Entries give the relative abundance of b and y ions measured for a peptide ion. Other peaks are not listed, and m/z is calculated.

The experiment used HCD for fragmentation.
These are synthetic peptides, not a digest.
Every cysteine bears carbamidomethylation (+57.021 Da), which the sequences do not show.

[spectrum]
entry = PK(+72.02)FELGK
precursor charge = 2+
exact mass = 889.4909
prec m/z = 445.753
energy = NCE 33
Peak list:
    147.113	56 (y1)
    204.134	84 (y2)
    287.647	3 (b4++)
    298.176	100 (b2)
    317.218	61 (y3)
    397.226	4 (y6++)
    445.245	56 (b3)
    446.261	54 (y4)
    574.287	93 (b4)
    593.329	68 (y5)
    687.371	10 (b5)
    744.393	4 (b6)
    793.445	72 (y6)

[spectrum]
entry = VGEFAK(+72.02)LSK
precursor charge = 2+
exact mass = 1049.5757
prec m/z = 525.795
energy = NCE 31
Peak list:
    147.113	54 (y1)
    157.097	74 (b2)
    234.145	28 (y2)
    286.140	20 (b3)
    347.229	20 (y3)
    383.229	7 (y6++)
    409.226	2 (b7++)
    476.261	18 (y8++)
    504.245	8 (b5)
    547.345	39 (y4)
    618.382	39 (y5)
    765.451	57 (y6)
    894.493	30 (y7)
    904.477	2 (b8)
    951.515	100 (y8)

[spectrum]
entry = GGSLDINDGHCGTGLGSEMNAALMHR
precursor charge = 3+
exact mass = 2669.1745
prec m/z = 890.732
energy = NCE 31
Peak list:
    115.050	8 (b2)
    175.119	98 (y1)
    202.082	73 (b3)
    222.113	1 (y3++)
    278.655	1 (y4++)
    312.178	54 (y2)
    314.173	9 (y5++)
    315.166	19 (b4)
    349.692	7 (y6++)
    406.713	11 (y7++)
    430.193	50 (b5)
    443.218	69 (y3)
    472.234	15 (y8++)
    483.717	1 (b10++)
    536.755	4 (y9++)
    543.277	15 (b6)
    556.302	65 (y4)
    580.271	7 (y10++)
    592.243	1 (b12++)
    608.782	6 (y11++)
    627.340	91 (y5)
    657.320	4 (b7)
    665.324	4 (y12++)
    671.278	7 (b14++)
    693.834	3 (y13++)
    698.377	71 (y6)
    744.358	4 (y14++)
    756.331	3 (b16++)
    772.347	4 (b8)
    799.847	5 (b17++)
    812.420	100 (y7)
    829.369	1 (b9)
    852.884	4 (y16++)
    921.414	11 (y17++)
    943.460	76 (y8)
    949.925	21 (y18++)
    966.428	7 (b10)
    986.910	2 (b20++)
    1007.438	23 (y19++)
    1022.428	1 (b21++)
    1064.459	37 (y20++)
    1072.503	39 (y9)
    1114.489	1 (b23++)
    1121.001	24 (y21++)
    1126.458	5 (b11)
    1159.535	32 (y10)
    1178.515	53 (y22++)
    1180.009	19 (b24++)
    1183.480	4 (b12)
    1216.556	75 (y11)
    1235.057	7 (y23++)
    1278.573	1 (y24++)
    1284.527	7 (b13)
    1329.640	7 (y12)
    1341.549	7 (b14)
    1386.662	16 (y13)
    1454.633	11 (b15)
    1487.709	6 (y14)
    1511.654	3 (b16)
    1544.731	14 (y15)
    1598.686	1 (b17)
    1704.761	5 (y16)
    1727.729	2 (b18)

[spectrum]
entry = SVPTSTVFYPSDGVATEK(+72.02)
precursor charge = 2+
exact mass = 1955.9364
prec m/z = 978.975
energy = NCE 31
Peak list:
    187.108	6 (b2)
    284.160	3 (b3)
    348.177	7 (y2)
    385.208	1 (b4)
    449.224	12 (y3)
    520.261	21 (y4)
    569.767	1 (y10++)
    573.288	2 (b6)
    619.330	2 (y5)
    672.356	1 (b7)
    676.351	29 (y6)
    791.378	8 (y7)
    819.425	1 (b8)
    878.410	3 (y8)
    885.925	11 (y16++)
    975.463	100 (y9)
    1138.526	28 (y10)
    1285.595	41 (y11)
    1384.663	9 (y12)
    1485.711	6 (y13)
    1572.743	3 (y14)
    1673.791	1 (y15)
    1770.843	1 (y16)

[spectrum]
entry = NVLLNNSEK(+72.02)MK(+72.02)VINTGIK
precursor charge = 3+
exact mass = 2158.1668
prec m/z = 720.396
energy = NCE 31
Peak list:
    147.113	33 (y1)
    159.113	3 (y3++)
    214.119	73 (b2)
    260.197	8 (y2)
    317.218	27 (y3)
    323.200	3 (y6++)
    327.203	51 (b3)
    418.266	22 (y4)
    440.287	10 (b4)
    472.792	11 (y8++)
    532.309	45 (y5)
    538.313	5 (y9++)
    542.785	5 (b9++)
    554.330	8 (b5)
    608.306	3 (b10++)
    638.371	7 (y10++)
    645.393	100 (y6)
    668.373	15 (b6)
    708.364	4 (b11++)
    744.461	96 (y7)
    746.408	2 (y12++)
    755.405	7 (b7)
    803.429	4 (y13++)
    871.461	8 (b14++)
    884.447	4 (b8)
    944.578	56 (y8)
    973.535	5 (y16++)
    1075.618	44 (y9)
    1084.563	9 (b9)
    1215.604	5 (b10)
    1275.734	17 (y10)
    1404.777	4 (y11)
    1415.720	2 (b11)
    1491.809	3 (y12)
    1605.852	1 (y13)
    1832.979	1 (y15)